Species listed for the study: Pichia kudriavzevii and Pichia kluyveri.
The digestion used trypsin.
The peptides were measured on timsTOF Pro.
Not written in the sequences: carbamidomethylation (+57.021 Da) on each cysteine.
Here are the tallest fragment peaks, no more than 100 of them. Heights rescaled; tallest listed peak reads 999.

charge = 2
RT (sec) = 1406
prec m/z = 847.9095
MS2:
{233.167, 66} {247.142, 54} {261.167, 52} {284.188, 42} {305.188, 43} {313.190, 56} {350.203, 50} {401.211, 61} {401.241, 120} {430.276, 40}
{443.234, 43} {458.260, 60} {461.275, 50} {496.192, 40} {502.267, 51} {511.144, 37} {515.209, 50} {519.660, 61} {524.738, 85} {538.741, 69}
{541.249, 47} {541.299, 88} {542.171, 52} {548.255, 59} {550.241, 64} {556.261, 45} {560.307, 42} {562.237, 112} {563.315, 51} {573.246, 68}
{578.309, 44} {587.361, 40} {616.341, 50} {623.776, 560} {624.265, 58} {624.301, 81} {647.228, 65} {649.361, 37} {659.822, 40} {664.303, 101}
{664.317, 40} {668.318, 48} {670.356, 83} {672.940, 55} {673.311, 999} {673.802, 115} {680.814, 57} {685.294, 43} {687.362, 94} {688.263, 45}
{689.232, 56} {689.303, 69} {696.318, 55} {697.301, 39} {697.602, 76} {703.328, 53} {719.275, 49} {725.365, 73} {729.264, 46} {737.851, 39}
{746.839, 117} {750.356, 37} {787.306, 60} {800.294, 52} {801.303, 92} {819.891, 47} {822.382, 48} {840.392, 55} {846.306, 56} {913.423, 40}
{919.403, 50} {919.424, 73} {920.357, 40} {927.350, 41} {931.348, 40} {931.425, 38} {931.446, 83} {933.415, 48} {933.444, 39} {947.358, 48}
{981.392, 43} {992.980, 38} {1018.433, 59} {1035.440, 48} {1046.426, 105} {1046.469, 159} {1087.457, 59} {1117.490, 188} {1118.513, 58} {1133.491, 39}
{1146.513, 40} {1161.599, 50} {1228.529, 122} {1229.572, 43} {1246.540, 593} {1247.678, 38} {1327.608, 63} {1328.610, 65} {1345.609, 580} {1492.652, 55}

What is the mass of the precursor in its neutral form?
Using (m/z − 1.00728) × 2, the mass is 1693.804 Da.

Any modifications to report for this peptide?
No.

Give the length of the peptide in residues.
The peptide is 16 residues long.

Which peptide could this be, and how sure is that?
  ISVTGTQDEDAEVFIA: confident

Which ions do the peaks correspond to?
350.203 y3, 401.241 b4, 458.260 b5, 541.299 b6-H2O, 560.307 y5-H2O, 578.309 y5, 649.361 y6, 687.362 b7, 913.423 b9-H2O, 931.446 b9, 1046.469 b10, 1117.490 b11, 1118.513 y10-H2O, 1228.529 b12-H2O, 1246.540 b12, 1327.608 b13-H2O, 1328.610 b13-NH3, 1345.609 b13, 1492.652 b14

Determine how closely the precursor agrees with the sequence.
The m/z calculates to 847.9096, so the error is -0.1 ppm.

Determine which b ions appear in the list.
b4, b5, b7, b9, b10, b11, b12, b13 and b14.